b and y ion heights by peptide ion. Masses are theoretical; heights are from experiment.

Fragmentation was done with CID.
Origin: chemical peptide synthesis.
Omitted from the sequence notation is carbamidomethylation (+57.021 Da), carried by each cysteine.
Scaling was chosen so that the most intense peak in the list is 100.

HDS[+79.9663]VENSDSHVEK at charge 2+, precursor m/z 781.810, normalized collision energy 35
253.093 <100> b2; 276.155 <25> y2
375.224 <20> y3; 381.626 <5> b6 2+
512.283 <29> y4; 526.172 <6> b9 2+
572.267 <3> y10 2+; 594.701 <27> b10 2+
599.315 <96> y5; 644.236 <27> b11 2+
648.203 <51> b5; 655.767 <17> y11 2+
708.757 <76> b12 2+; 713.280 <4> y12 2+
714.342 <45> y6; 762.245 <27> b6
801.374 <22> y7; 849.277 <6> b7
915.417 <54> y8; 964.304 <68> b8
1044.459 <37> y9; 1051.336 <4> b9
1143.528 <29> y10; 1188.395 <8> b10
1287.464 <26> b11; 1310.526 <64> y11
1416.506 <13> b12; 1425.553 <7> y12

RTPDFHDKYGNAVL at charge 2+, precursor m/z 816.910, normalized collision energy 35
258.156 <2> b2; 470.236 <37> b4
580.778 <4> b9 2+; 609.289 <2> b10 2+
617.304 <9> b5; 636.335 <3> y6
666.310 <13> b11 2+; 688.336 <2> y12 2+
701.829 <41> b12 2+; 738.859 <1> y13 2+
751.363 <100> b13 2+; 754.363 <18> b6
764.430 <21> y7; 869.390 <40> b7
879.457 <4> y8; 997.485 <15> b8
1016.516 <4> y9; 1160.548 <8> b9
1163.584 <22> y10; 1217.570 <3> b10
1375.664 <4> y12

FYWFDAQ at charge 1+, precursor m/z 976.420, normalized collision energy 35
311.139 <3> b2; 333.140 <2> y3
480.209 <17> y4; 497.218 <28> b3
644.287 <17> b4; 666.288 <33> y5
759.314 <42> b5; 830.351 <100> b6

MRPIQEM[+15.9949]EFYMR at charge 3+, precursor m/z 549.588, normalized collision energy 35
175.119 <19> y1; 235.115 <9> y3 2+
249.646 <5> b4 2+; 288.149 <49> b2
306.159 <26> y2; 308.649 <9> y4 2+
313.676 <26> b5 2+; 373.171 <5> y5 2+
378.197 <30> b6 2+; 385.202 <21> b3
446.688 <21> y6 2+; 451.715 <100> b7 2+
469.223 <77> y3; 498.286 <42> b4
511.210 <49> y7 2+; 516.236 <86> b8 2+
575.239 <26> y8 2+; 589.770 <26> b9 2+
616.291 <70> y4; 626.344 <51> b5
631.781 <28> y9 2+; 671.302 <70> b10 2+
680.307 <95> y10 2+; 736.822 <12> b11 2+
745.334 <67> y5; 755.387 <28> b6
758.358 <26> y11 2+; 892.369 <19> y6
902.422 <7> b7; 1021.412 <14> y7
1031.465 <5> b8

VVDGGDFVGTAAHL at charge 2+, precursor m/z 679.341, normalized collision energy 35
199.144 <4> b2; 269.161 <6> y2
314.171 <7> b3; 340.198 <5> y3
371.193 <3> b4; 411.235 <14> y4
428.214 <2> b5; 494.248 <3> y10 2+
512.283 <13> y5; 522.759 <3> y11 2+
543.241 <12> b6; 569.304 <100> y6
580.273 <18> y12 2+; 613.794 <16> b13 2+
629.807 <17> y13 2+; 668.373 <26> y7
690.309 <14> b7; 789.378 <45> b8
815.441 <26> y8; 846.399 <7> b9
930.468 <16> y9; 947.447 <9> b10
987.489 <13> y10; 1018.484 <4> b11
1044.511 <23> y11; 1089.521 <5> b12
1159.538 <95> y12